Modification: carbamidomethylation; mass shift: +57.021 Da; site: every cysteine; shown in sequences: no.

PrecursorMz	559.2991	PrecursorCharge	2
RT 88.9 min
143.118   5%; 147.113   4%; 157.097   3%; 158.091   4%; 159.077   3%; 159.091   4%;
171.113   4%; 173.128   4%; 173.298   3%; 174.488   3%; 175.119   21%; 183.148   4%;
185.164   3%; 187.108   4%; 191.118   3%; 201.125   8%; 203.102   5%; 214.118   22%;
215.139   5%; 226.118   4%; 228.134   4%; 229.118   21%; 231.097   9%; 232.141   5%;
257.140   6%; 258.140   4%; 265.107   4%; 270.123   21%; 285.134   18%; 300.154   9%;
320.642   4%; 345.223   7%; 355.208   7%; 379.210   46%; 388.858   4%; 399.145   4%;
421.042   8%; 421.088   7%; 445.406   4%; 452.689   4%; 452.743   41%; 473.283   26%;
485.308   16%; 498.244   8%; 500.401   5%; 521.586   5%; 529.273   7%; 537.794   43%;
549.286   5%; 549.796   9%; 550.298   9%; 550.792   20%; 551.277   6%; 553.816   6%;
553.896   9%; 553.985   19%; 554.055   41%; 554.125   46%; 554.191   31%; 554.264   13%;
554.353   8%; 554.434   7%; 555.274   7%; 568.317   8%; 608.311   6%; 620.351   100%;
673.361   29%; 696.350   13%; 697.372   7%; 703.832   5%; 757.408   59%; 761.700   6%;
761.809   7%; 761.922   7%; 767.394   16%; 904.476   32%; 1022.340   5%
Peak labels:
y1-NH3	158.091
y1	175.119
b2	214.118
y2	232.141
y3	345.223
y6²⁺	379.210
y7²⁺	452.743
y4	473.283
b4	498.244
p-H2O²⁺	550.298
p-NH3²⁺	550.792
y5	620.351
y6	757.408
y7	904.476
Proposed peptide: (+43.01)-GIFHFQLGR
Match confidence: confident, 99%
Next best: -
Formula: C52H76N16O12; Monoisotopic mass: 1116.5829 Da; Mass error: +0.7 ppm; From protein: RNA polymerase II subunit A C-terminal domain phosphatase (CTDP1, Q9Y5B0); Protein positions: 208-216; Taxon: Homo sapiens; Neutral mass: 1116.584 Da; Residues whose order the peaks leave open: G1-I2

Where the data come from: Sample from Homo sapiens. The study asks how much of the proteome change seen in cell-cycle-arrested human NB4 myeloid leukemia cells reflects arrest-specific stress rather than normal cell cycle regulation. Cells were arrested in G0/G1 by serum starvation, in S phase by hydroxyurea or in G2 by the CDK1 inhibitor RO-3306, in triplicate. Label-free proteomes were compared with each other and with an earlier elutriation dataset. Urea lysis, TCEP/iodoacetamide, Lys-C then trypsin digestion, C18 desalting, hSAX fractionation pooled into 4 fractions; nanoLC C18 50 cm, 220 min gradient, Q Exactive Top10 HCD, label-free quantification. Recorded for this sample: strain: NB4; material: cells; medium: RPMI-1640; method: label-free nanoLC-MS/MS, Q Exactive, Top10 HCD. The digest was prepared with trypsin. Precursors were fragmented using HCD.